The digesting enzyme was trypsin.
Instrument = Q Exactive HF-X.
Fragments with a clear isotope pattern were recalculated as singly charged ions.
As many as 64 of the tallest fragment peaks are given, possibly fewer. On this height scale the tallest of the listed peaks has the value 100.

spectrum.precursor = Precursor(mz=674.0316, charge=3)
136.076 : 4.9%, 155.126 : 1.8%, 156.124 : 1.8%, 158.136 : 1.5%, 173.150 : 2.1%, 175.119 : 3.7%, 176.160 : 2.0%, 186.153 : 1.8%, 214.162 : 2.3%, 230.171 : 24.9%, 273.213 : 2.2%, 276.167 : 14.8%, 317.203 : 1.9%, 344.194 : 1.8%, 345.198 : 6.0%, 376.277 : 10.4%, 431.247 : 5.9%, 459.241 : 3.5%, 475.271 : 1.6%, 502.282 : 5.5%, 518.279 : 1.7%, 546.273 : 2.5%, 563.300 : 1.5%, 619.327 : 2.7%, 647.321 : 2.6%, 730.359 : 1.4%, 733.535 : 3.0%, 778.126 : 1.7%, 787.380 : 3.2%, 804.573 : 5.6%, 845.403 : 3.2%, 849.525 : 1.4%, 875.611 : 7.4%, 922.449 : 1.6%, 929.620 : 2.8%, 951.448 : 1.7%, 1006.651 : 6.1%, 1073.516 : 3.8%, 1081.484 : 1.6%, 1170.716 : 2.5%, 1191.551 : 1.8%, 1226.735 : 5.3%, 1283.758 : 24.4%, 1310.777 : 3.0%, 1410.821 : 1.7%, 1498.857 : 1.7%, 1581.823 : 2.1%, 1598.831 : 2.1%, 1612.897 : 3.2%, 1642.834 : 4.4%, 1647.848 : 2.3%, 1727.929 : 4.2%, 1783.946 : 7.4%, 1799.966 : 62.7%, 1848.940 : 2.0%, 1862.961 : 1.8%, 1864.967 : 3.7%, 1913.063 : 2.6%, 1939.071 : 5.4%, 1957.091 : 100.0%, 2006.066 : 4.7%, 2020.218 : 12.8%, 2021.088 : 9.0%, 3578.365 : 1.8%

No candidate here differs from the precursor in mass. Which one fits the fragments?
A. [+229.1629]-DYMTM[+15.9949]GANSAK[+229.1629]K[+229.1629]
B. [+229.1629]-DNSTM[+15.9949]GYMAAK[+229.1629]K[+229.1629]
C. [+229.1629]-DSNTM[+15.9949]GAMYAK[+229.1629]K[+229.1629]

The peptide is [+229.1629]-DNSTM[+15.9949]GYMAAK[+229.1629]K[+229.1629] (B). The counts of b and y ions that match are 4 for A, 10 for B and 7 for C.

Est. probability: 99%
Marked peaks: immonium Y 136.076, tag ion 230.171, a1 317.203, b1 345.198, y1 376.277, a2 431.247, b2 459.241, a3 518.279, b3 546.273, a4 619.327, b4 647.321, b5-CH4SO 730.359, y2 733.535, b6-CH4SO 787.380, y3 804.573, y4 875.611, y5 1006.651, b8-CH4SO 1081.484, y7 1226.735, y9-CH4SO 1410.821